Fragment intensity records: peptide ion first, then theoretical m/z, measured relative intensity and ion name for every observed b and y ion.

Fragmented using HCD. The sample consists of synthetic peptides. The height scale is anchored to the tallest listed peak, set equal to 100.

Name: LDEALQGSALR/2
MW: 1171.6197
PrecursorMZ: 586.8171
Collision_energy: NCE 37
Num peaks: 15
175.1190 22 y1
229.1183 67 b2
288.2030 5 y2
316.1797 1 y6++
358.1609 29 b3
359.2401 7 y3
429.1980 22 b4
446.2722 10 y4
503.2936 87 y5
542.2820 1 b5
631.3522 100 y6
744.4363 70 y7
815.4734 45 y8
944.5160 32 y9
1059.5430 26 y10

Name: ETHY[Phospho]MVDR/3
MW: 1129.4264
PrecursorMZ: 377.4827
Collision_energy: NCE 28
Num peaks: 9
175.1190 69 y1
195.1108 2 y3++
290.1459 100 y2
389.2143 86 y3
450.6753 14 y6++
501.1992 11 y7++
520.2548 9 y4
611.1861 2 b4
763.2844 13 y5

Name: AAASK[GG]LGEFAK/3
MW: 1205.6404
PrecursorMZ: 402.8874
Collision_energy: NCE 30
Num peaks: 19
143.0815 75 b2
147.1128 30 y1
183.1128 2 y3++
214.1186 12 b3
218.1499 28 y2
272.1479 1 b5++
301.1506 3 b4
332.6869 1 y6++
365.2183 31 y3
453.7558 14 y7++
494.2609 11 y4
497.2718 22 y8++
532.7904 7 y9++
543.2885 3 b5
551.2824 100 y5
568.3090 3 y10++
664.3665 78 y6
906.5043 7 y7
993.5364 6 y8

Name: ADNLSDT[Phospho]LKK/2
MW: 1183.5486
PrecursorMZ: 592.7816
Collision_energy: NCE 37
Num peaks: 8
147.1128 63 y1
187.0713 69 b2
275.2078 61 y2
301.1143 100 b3
388.2918 23 y3
771.3648 54 y6
884.4489 16 y7
998.4918 15 y8

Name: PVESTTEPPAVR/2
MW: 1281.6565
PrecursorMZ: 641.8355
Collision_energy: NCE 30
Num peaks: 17
175.1190 10 y1
197.1284 57 b2
274.1874 3 y2
326.1711 38 b3
385.2138 2 y7++
413.2031 12 b4
442.2773 5 y4
514.2507 4 b5
539.3300 100 y5
615.2985 3 b6
668.3726 17 y6
744.3410 5 b7
769.4203 34 y7
870.4680 24 y8
957.5000 49 y9
1086.5426 76 y10
1185.6110 12 y11

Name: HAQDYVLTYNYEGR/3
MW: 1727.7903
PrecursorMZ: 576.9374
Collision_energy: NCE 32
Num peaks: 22
175.1190 8 y1
209.1033 15 b2
232.1404 25 y2
308.1297 5 b5++
337.1619 6 b3
357.6639 5 b6++
361.1830 16 y3
401.1799 3 y6++
414.2060 2 b7++
452.1888 44 b4
464.7298 6 b8++
524.2463 39 y4
603.2829 2 b10++
615.2521 85 b5
638.2892 79 y5
714.3206 100 b6
801.3526 63 y6
827.4046 25 b7
902.4003 72 y7
928.4523 8 b8
1015.4843 30 y8
1114.5527 3 y9

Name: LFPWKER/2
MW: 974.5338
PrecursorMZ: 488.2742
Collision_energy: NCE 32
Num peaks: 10
175.1190 6 y1
261.1598 7 b2
304.1616 2 y2
309.6715 2 y4++
358.1979 100 y5++
431.7321 11 y6++
432.2565 16 y3
618.3358 21 y4
715.3886 80 y5
862.4570 2 y6

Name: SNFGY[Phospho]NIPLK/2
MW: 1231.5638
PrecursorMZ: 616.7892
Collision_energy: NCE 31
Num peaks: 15
147.1128 17 y1
202.0822 56 b2
260.1969 8 y2
349.1506 5 b3
357.2496 100 y3
442.7175 2 y7++
470.3337 6 y4
516.2517 34 y8++
584.3766 7 y5
649.2018 2 b5
763.2447 2 b6
827.4063 16 y6
876.3287 3 b7
884.4277 64 y7
1031.4962 31 y8

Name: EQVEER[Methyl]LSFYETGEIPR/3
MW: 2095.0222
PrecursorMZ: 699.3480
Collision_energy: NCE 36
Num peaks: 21
175.1190 15 y1
258.1085 21 b2
272.1717 42 y2
357.1768 2 b3
385.2558 35 y3
401.2087 2 y7++
514.2984 17 y4
571.3198 68 y5
672.3675 100 y6
741.3910 18 y12++
785.3788 2 b6
801.4101 76 y7
805.9123 39 y13++
870.4336 70 y14++
919.9678 82 y15++
964.4734 39 y8
985.4949 7 b8
1111.5419 13 y9
1132.5634 9 b9
1198.5739 14 y10
1311.6580 4 y11

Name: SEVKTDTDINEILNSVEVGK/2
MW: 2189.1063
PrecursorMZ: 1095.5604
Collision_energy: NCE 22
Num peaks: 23
204.1343 32 y2
303.2027 26 y3
316.1503 24 b3
432.2453 37 y4
545.2930 21 b5
618.3457 21 y6
660.3199 34 b6
732.3887 26 y7
845.4727 21 y8
876.3945 42 b8
937.9889 45 y17++
958.5568 16 y9
987.5231 100 y18++
989.4786 24 b9
1103.5215 24 b10
1201.6423 45 y11
1345.6482 29 b12
1429.7533 26 y13
1458.7322 26 b13
1645.8279 24 y15
1746.8756 34 y16
1758.8756 21 b16
1887.9182 18 b17

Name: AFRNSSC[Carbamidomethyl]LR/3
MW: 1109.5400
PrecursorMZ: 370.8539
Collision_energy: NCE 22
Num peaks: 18
175.1190 8 y1
219.1128 3 b2
224.6205 6 y3++
245.1321 4 b4++
268.1365 4 y4++
288.2030 20 y2
288.6481 5 b5++
311.6525 3 y5++
332.1641 3 b6++
375.2139 3 b3
446.7245 73 y7++
448.2337 48 y3
489.2568 13 b4
520.2587 100 y8++
535.2657 21 y4
576.2889 4 b5
622.2977 2 y5
663.3209 4 b6